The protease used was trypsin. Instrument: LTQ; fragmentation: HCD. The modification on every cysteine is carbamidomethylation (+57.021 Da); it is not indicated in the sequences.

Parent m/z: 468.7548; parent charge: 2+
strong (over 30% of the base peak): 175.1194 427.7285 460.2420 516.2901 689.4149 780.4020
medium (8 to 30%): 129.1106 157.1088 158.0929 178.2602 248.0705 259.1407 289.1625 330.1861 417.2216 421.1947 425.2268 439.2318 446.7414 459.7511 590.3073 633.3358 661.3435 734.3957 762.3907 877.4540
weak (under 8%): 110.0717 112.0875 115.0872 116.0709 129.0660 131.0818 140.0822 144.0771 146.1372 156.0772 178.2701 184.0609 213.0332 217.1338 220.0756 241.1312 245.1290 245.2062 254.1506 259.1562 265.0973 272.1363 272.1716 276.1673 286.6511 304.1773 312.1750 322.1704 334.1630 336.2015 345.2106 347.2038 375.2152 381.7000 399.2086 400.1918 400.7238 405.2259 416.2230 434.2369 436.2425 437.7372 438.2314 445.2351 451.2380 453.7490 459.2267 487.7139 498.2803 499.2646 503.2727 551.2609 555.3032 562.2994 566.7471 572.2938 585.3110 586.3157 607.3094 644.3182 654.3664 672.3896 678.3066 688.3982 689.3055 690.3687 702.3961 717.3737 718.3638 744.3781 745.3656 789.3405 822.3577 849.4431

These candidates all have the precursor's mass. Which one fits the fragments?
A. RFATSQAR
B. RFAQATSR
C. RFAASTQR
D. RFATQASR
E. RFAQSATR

Answer: E
Matching b and y ions: 8 for A, 10 for B, 8 for C, 8 for D and 14 for E.

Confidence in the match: 99%
Matched peaks: 112.0875 [imm(R-NH3)]; 157.1088 [y(1)-H2O]; 158.0929 [y(1)-NH3]; 175.1194 [y(1)]; 259.1407 [y(2)-NH3]; 276.1673 [y(2)]; 286.6511 [b(5)-H2O²⁺]; 304.1773 [b(2)]; 322.1704 [b(6)-H2O²⁺]; 347.2038 [y(3)]; 375.2152 [b(3)]; 381.7000 [b(7)²⁺]; 416.2230 [y(4)-H2O]; 434.2369 [y(4)]; 459.7511 [precursor-H2O²⁺]; 460.2420 [precursor-NH3²⁺]; 503.2727 [b(4)]; 562.2994 [y(5)]; 572.2938 [b(5)-H2O]; 590.3073 [b(5)]; 633.3358 [y(6)]; 644.3182 [b(6)-NH3]; 661.3435 [b(6)]; 734.3957 [a(7)]; 744.3781 [b(7)-H2O]; 745.3656 [b(7)-NH3]; 762.3907 [b(7)]; 780.4020 [y(7)]